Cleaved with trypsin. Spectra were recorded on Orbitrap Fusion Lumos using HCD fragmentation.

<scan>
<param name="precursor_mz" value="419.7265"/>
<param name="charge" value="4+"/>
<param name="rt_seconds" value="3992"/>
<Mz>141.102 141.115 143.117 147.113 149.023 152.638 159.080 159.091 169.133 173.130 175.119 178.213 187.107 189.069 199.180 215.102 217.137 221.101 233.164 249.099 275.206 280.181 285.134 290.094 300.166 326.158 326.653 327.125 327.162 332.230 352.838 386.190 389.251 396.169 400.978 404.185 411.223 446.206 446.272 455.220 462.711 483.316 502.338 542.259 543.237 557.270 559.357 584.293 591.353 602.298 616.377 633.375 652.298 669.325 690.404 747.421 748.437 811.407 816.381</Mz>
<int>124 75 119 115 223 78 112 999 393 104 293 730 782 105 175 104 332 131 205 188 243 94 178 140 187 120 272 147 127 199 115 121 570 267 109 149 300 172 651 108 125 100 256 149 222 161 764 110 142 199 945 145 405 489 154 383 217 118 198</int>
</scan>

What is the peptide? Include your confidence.
DVKPDNFLMGLGK(+114.04)K (98%)

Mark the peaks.
147.113 y(1); 187.107 a(2); 215.102 b(2); 280.181 y(4)++; 326.158 b(6)-H2O++; 326.653 b(6)-NH3++; 389.251 y(2); 446.272 y(3); 559.357 y(4); 616.377 y(5); 652.298 b(6)-NH3; 669.325 b(6); 747.421 y(6); 816.381 b(7)

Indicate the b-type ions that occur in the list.
b2, b6 and b7.

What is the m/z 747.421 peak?
It is y(6) at m/z 747.421: the last 6 residues (MGLGKK), charge 1+.